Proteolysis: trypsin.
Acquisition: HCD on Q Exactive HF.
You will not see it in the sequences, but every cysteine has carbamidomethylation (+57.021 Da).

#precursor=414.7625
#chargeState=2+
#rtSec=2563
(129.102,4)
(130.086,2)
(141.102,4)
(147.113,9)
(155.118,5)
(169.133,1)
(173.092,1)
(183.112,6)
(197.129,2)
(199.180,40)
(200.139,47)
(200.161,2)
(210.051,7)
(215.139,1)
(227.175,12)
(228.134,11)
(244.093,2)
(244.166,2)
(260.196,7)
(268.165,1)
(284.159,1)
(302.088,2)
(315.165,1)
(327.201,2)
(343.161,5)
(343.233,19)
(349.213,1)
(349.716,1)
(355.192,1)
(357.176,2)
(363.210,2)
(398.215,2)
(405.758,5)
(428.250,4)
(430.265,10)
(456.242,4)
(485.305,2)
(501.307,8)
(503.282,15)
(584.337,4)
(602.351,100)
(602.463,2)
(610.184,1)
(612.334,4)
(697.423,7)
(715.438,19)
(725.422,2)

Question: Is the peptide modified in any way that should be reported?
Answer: None to report.

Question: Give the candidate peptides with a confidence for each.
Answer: ILTASPVK, 99%

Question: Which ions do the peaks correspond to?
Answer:
- 147.11: y(1)
- 343.23: y(3)
- 430.27: y(4)
- 501.31: y(5)
- 602.35: y(6)
- 715.44: y(7)
- 227.18: b(2)
- 129.10: y(1)-H2O
- 130.09: y(1)-NH3
- 584.34: y(6)-H2O
- 697.42: y(7)-H2O
- 349.21: y(7)-H2O(2+)
- 199.18: a(2)
- 405.76: precursor-H2O(2+)
- 169.13: int(PV-CO)
- 173.09: int(TA)
- 197.13: int(PV)
- 215.14: int(LT)
- 284.16: int(SPV)
- 357.18: int(TASP)

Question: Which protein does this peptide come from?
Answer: Methionyl-tRNA formyltransferase (fmt, A0A3Q8CXT0, Liquorilactobacillus hordei), residues 43 to 50.

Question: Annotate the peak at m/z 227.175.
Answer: The peak at m/z 227.175 belongs to b(2), i.e. the first 2 residues (IL), charge 1+.